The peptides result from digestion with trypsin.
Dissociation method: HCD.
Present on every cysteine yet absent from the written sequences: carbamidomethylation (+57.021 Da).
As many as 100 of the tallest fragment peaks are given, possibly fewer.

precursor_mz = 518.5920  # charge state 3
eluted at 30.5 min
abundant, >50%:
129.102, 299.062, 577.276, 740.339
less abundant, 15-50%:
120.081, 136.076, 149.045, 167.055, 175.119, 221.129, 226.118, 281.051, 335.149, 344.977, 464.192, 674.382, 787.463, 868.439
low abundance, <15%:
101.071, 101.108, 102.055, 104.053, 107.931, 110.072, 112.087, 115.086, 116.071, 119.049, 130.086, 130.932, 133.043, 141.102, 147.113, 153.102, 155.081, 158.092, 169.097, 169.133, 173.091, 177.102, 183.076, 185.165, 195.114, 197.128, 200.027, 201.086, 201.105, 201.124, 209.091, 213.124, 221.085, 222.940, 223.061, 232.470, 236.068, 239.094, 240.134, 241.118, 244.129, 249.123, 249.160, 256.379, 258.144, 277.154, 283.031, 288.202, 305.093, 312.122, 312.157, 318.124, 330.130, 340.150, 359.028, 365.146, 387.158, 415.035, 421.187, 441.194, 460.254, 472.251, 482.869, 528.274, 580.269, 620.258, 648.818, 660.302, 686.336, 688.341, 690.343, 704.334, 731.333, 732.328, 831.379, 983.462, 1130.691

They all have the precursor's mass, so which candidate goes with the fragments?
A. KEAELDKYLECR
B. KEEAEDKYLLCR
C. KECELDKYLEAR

The answer is A, KEAELDKYLECR. Count the b and y ions that match: 10 for A, 5 for B and 5 for C.

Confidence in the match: 99%
Labelled peaks: y4 at 577.276 | y5 at 740.339 | y2 at 335.149 | Imm-Y at 136.076 | y1 at 175.119 | y3 at 464.192 | y6 at 868.439 | y7 at 983.462 | y1-NH3 at 158.092 | y2-NH3 at 318.124 | Imm-E at 102.055 | b6 at 686.336 | b2-NH3 at 241.118 | b2-H2O at 240.134 | Imm-C(cam) at 133.043 | b4-NH3 at 441.194 | int(EAE) at 330.130 | Imm-R-NH3 at 112.087 | b2 at 258.144 | int(EAE-H2O) at 312.122 | b3-NH3 at 312.157 | y11-H2O 2+ at 704.334 | y10 2+ at 648.818 | a1 at 101.108 | b5-H2O 2+ at 277.154